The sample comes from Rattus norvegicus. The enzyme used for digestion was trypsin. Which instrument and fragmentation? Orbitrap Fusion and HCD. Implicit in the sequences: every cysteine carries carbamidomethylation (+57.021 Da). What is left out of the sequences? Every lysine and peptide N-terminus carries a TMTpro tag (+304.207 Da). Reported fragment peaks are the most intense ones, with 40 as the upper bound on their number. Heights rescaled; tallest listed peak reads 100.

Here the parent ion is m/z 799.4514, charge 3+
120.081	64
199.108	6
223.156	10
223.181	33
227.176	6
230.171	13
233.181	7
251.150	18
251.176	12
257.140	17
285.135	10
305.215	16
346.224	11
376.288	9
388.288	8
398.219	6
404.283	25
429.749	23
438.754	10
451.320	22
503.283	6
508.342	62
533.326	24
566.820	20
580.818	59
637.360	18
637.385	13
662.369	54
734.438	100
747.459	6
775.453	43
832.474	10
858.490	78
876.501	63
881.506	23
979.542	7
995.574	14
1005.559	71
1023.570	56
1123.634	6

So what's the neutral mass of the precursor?
The calculation (m/z − 1.00728) × 3 returns 2395.332 Da.

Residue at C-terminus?
K (lysine).

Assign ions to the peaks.
451.320,y(1)
508.342,y(2)
637.385,y(3)
734.438,y(4)
881.506,y(5)
1123.634,y(7)
404.283,b(1)
533.326,b(2)
662.369,b(3)
775.453,b(4)
876.501,b(5)
1023.570,b(6)
580.818,b(7)++
637.360,b(8)++
858.490,b(5)-H2O
1005.559,b(6)-H2O
376.288,a(1)
747.459,a(4)
995.574,a(6)
223.156,internal HL-CO
227.176,internal LL
251.150,internal HL
257.140,internal FH-CO
285.135,internal FH
398.219,internal FHL
503.283,internal LLEF
120.081,immonium F
305.215,cleaved tag

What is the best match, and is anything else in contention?
* VEELTFHLLEFPEGK (99%)

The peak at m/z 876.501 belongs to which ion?
m/z 876.501: b(5), the first 5 residues (VEELT), charge 1+.